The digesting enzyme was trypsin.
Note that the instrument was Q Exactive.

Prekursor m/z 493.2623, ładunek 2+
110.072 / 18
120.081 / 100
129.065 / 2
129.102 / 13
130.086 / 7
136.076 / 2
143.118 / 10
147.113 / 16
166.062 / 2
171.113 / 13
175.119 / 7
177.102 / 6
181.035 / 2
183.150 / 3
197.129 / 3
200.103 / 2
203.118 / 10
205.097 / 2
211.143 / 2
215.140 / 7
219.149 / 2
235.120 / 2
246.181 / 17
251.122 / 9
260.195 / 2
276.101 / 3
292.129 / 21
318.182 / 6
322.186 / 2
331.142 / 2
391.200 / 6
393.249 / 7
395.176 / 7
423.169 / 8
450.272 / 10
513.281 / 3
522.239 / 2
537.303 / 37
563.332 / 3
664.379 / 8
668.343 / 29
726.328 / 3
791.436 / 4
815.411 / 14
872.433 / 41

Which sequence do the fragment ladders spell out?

Neutral precursor mass: 984.510 Da, from m/z 493.2623 at charge 2+.

y ions read from the C-terminal end; the starting point is water plus a proton (19.018):
y1 147.113: +128.095 = K
y2 246.181: +99.068 = V
y3 393.249: +147.068 = F
y4 450.272: +57.023 = G
y5 537.303: +87.031 = S
y6 668.343: +131.040 = M
y7 815.411: +147.068 = F
y8 872.433: +57.022 = G
Mass difference, last y ion to MH+: 113.08 = L/I

b ladder (N-terminus first), start = proton (1.007):
b2 171.113: +170.106 = possibly A + V, or G + L/I (order not shown)
b3 318.182: +147.069 = F

LGFMSGFVK is the matched peptide, and its calculated mass is 984.510 Da. The masses do not tell L from I, so that choice is not read from the ladders.

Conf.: 99%
Assigned peaks:
147.113,y1
246.181,y2
393.249,y3
450.272,y4
537.303,y5
668.343,y6
815.411,y7
872.433,y8
171.113,b2
318.182,b3
129.102,y1-H2O
130.086,y1-NH3
143.118,a2
177.102,internal GF-CO
205.097,internal GF
276.101,internal MSG
292.129,internal SGF
391.200,internal SGFV
423.169,internal GFMS
120.081,imm(F)